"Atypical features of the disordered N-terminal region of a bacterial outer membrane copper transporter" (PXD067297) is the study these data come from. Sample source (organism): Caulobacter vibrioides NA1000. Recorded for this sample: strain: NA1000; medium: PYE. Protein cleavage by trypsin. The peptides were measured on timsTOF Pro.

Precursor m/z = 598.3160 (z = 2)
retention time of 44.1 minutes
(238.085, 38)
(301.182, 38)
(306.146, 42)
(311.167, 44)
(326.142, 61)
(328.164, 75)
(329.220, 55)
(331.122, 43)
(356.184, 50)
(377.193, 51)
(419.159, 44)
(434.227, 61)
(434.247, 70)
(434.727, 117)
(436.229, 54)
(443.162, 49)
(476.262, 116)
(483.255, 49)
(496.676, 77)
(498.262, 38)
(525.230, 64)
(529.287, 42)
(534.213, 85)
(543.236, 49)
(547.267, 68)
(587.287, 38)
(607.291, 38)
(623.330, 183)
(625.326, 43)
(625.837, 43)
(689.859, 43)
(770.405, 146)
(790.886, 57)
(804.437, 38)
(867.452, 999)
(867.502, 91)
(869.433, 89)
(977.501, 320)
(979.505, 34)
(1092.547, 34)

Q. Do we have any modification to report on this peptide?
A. No, there is none to report.

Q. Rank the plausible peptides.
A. LSQPFFVAMR
Match confidence: very strong, 99%
Other candidates: none

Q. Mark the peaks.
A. 301.18 = a3, 311.17 = b3-18, 377.19 = y3, 434.23 = y7(2+), 476.26 = y4, 498.26 = y8(2+), 623.33 = y5, 770.41 = y6, 867.45 = y7

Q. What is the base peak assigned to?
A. You are looking at y7 at m/z 867.452, which corresponds to the last 7 residues (PFFVAMR), charge 1+.